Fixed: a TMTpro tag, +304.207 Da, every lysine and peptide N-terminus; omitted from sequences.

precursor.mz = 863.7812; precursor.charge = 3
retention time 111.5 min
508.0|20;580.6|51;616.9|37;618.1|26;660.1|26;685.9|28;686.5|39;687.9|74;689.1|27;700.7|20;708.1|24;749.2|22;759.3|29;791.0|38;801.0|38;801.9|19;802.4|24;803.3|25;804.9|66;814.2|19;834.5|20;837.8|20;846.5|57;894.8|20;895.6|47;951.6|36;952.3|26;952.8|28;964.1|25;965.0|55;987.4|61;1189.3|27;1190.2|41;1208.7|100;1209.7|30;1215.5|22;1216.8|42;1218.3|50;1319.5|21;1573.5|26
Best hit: AGLNVGTNQLESHYLAGGNVDR [fairly confident, 90%]
Modified residues: only the fixed ones | Monoisotopic mass: 2588.3268 Da | Bonds covered: 6 of 21 | Measured neutral mass: 2588.322 Da
Peak annotations:
* 687.9 = y7
* 987.4 = b16 2+
* 965.0 = y18 2+
* 801.0 = y8
* 616.9 = y6
* 951.6 = b15 2+
* 759.3 = b5
* 689.1 = y7 isotope
* 660.1 = b4
* 964.1 = y9
* 894.8 = b14 2+
* 801.9 = y8 isotope

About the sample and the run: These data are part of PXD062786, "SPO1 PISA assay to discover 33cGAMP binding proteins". The sample was obtained from Bacillus phage SPO1. Sample conditions: material: phage-infected cell lysate; extract: soluble protein after heat treatment (PISA); multiplexed conditions: buffer control, 3′3′-cGAMP 200 µM, 3′3′-cGG 200 µM; heat gradient 48–58 °C. The proteins underwent trypsin digestion. Instrument = Orbitrap Eclipse; fragmentation = CID. Fragments were measured at unit resolution, so match them within 0.5 m/z.